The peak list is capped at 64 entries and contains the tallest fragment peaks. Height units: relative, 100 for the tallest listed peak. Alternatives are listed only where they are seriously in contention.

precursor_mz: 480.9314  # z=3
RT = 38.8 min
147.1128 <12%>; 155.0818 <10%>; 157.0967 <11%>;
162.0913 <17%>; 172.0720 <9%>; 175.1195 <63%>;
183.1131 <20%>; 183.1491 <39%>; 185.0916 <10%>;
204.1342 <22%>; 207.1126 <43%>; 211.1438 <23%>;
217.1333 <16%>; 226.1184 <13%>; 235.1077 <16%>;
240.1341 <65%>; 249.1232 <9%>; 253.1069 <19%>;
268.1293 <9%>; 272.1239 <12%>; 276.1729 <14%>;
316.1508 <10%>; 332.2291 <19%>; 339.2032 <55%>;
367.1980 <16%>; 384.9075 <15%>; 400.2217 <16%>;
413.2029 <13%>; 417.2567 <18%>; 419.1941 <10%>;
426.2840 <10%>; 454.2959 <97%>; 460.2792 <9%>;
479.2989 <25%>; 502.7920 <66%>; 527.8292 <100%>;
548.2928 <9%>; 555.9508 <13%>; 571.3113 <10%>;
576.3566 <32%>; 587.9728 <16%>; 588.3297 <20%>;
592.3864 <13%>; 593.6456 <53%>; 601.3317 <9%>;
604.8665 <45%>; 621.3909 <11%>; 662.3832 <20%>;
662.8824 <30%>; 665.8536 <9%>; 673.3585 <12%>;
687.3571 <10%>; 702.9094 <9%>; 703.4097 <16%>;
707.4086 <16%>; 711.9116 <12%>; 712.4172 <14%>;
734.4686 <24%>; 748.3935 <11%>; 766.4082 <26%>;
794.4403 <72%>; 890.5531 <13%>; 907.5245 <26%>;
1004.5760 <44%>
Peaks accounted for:
147.1128: y(1)
204.1342: y(2)
332.2291: y(3)
479.2989: y(4)
592.3864: y(5)
707.4086: y(6)
794.4403: y(7)
907.5245: y(8)
1004.5760: y(9)
502.7920: y(9)(2+)
235.1077: b(2)
419.1941: b(4)-H2O
207.1126: a(2)
316.1508: int LSD
413.2029: int PLSD
673.3585: int PLSDIF
Match: FSTTPLSDIFKGK
Assignment confidence: very strong
Next best: none close
Mods: none; Formula: C67H105N15O20; Calculated monoisotopic mass: 1439.7660 Da; Explained intensity: 28%; Bonds covered: 10 of 12; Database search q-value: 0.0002; Measured neutral mass: 1439.772 Da; Order taken from the database: F1-S2

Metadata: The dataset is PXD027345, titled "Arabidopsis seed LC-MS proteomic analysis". The sample under study is from Arabidopsis thaliana. The sample: strain: Columbia-0; material: germinating seeds; genotype: wild type; extract: total protein, chloroform/methanol precipitation, tryptic digest. The peptides come from proteins digested with trypsin. Instrument: Q Exactive HF, HCD.